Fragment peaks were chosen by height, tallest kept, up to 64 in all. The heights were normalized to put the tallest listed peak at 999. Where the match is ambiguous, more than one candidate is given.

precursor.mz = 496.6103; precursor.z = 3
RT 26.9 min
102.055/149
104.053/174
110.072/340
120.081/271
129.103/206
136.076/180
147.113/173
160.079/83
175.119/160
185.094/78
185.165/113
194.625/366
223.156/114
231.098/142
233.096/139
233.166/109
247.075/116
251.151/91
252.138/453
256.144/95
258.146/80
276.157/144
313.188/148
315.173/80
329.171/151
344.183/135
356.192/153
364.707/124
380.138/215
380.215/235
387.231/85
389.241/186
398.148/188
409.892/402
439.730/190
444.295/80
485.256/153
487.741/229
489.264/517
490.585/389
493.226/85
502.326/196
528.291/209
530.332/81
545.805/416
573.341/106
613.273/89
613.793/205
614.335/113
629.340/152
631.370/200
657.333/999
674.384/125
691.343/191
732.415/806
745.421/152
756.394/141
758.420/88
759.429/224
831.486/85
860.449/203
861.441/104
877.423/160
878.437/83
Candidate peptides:
1. SGRLNEVTEILEK, probability 99%
Molecular formula: C63H110N18O23
Calculated monoisotopic mass: 1486.7991 Da
Protein's organism: Methanococcus maripaludis
Assignments: Imm-E at 102.055, y1-H2O at 129.103, y1 at 147.113, y2-H2O at 258.146, y2 at 276.157, b6++ at 329.171, int. TEI at 344.183, y3 at 389.241, y4 at 502.326, b5 at 528.291, a6 at 629.340, y5 at 631.370, b6 at 657.333, y6 at 732.415, y7 at 831.486

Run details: The study's record names Nitratidesulfovibrio vulgaris str. Hildenborough and Methanococcus maripaludis S2. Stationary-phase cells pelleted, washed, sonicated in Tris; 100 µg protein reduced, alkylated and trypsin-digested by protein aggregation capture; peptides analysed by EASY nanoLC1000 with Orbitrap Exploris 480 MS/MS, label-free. Protein cleavage by trypsin. Spectra from Orbitrap Exploris 480, fragmentation method HCD.